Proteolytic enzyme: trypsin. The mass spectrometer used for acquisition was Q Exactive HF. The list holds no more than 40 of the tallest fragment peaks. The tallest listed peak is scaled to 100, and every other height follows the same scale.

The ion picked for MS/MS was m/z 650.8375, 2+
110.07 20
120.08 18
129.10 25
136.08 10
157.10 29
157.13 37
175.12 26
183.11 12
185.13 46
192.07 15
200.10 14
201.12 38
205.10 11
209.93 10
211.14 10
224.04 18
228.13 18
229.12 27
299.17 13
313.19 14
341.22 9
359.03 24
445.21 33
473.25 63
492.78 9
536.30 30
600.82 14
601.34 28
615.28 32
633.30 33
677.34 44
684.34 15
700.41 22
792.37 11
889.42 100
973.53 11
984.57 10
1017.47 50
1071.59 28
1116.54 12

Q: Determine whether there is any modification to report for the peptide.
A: No.

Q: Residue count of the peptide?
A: It contains 13 residues.

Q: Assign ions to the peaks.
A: 889.42 is y8 | 1017.47 is y10 | 185.13 is b2 | 677.34 is y6 | 157.13 is a2 | 445.21 is y8++ | 175.12 is y1 | 228.13 is VGA internal | 1116.54 is y11 | 792.37 is y7 | 341.22 is b4

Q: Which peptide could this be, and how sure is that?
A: ALVGAPDGSQMVR
How sure: firm